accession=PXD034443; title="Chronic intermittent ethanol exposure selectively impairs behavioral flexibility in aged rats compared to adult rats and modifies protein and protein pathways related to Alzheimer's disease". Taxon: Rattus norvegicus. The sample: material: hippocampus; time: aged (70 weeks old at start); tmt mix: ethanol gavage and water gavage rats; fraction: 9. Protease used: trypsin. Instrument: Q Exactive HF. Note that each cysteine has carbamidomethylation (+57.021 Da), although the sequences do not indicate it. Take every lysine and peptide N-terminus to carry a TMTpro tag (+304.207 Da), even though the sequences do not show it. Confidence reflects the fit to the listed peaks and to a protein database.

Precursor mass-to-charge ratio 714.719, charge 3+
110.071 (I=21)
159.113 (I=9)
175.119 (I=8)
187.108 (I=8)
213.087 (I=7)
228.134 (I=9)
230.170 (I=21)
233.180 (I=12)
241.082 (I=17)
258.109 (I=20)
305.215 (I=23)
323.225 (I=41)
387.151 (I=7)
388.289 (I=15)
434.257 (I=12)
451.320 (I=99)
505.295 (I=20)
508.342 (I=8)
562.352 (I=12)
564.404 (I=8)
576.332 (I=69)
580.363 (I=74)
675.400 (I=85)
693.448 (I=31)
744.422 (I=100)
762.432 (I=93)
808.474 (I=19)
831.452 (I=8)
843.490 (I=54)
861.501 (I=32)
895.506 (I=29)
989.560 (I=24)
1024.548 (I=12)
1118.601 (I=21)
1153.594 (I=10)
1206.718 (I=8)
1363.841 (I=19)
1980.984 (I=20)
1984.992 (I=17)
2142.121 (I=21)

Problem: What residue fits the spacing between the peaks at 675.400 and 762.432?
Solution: gap=87.032; residue=serine (S); residue mass=87.032

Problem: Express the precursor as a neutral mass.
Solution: Neutral mass = 3 × (m/z − 1.00728) = 2141.135 Da.

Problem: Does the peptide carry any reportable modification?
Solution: No, none to report.

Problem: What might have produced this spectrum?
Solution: EAAVSVQEESDLEK
Est. probability: 99%

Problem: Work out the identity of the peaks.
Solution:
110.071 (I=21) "?"
159.113 (I=9) "int VS-CO"
175.119 (I=8) "?"
187.108 (I=8) "int VS"
213.087 (I=7) "?"
228.134 (I=9) "int VQ"
230.170 (I=21) "?"
233.180 (I=12) "?"
241.082 (I=17) "?"
258.109 (I=20) "int QE"
305.215 (I=23) "whole tag"
323.225 (I=41) "?"
387.151 (I=7) "int QEE"
388.289 (I=15) "?"
434.257 (I=12) "b1"
451.320 (I=99) "y1"
505.295 (I=20) "b2"
508.342 (I=8) "?"
562.352 (I=12) "y2-H2O"
564.404 (I=8) "?"
576.332 (I=69) "b3"
580.363 (I=74) "y2"
675.400 (I=85) "b4"
693.448 (I=31) "y3"
744.422 (I=100) "b5-H2O"
762.432 (I=93) "b5"
808.474 (I=19) "y4"
831.452 (I=8) "?"
843.490 (I=54) "b6-H2O"
861.501 (I=32) "b6"
895.506 (I=29) "y5"
989.560 (I=24) "b7"
1024.548 (I=12) "y6"
1118.601 (I=21) "b8"
1153.594 (I=10) "y7"
1206.718 (I=8) "?"
1363.841 (I=19) "?"
1980.984 (I=20) "?"
1984.992 (I=17) "?"
2142.121 (I=21) "?"